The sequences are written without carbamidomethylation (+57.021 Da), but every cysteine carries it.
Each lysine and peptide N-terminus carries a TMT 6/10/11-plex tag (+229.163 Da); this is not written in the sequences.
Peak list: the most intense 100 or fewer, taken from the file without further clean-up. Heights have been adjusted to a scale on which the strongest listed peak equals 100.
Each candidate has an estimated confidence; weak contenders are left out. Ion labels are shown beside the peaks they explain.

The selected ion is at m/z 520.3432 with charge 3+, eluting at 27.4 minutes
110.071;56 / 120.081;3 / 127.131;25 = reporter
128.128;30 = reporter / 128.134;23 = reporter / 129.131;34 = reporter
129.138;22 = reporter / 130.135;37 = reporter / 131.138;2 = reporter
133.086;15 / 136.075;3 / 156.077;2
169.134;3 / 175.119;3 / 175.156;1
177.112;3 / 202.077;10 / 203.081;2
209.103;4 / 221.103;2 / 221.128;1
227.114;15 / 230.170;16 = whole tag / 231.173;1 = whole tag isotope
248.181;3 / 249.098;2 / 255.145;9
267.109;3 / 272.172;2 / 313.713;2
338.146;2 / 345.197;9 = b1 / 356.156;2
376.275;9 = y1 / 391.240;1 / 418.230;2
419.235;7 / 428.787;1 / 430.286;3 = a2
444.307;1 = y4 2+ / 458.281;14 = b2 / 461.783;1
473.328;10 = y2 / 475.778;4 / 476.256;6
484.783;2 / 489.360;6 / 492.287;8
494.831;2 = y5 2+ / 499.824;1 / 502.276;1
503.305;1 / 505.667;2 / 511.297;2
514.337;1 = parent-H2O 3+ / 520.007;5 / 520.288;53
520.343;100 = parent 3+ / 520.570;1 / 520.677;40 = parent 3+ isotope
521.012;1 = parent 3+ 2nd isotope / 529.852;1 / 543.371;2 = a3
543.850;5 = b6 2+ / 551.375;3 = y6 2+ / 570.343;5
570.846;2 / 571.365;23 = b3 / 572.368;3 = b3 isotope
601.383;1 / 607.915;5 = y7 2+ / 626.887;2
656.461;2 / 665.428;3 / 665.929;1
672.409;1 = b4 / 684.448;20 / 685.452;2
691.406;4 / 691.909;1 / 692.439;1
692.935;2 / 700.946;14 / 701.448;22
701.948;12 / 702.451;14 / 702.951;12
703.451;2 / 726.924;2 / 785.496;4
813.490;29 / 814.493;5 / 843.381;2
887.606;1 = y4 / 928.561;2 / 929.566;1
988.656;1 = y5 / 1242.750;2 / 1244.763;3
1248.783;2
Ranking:
#1 DLITGKPK (prob. 0.99)
Mods: only the fixed ones | Chemical formula: C63[13C]12H130N13[15N]3O18 | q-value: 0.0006 | Precursor neutral mass: 1558.008 Da | Order not shown by the fragments: G5-K6

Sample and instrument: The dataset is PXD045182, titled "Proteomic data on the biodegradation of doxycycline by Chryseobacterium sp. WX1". The specimen is from Chryseobacterium sp. P567. The sample: strain: WX1; material: cells; time: 24 h; medium: doxycycline degradation medium. The digest was prepared with trypsin. MS instrument: Orbitrap Exploris 480 | fragmentation: HCD.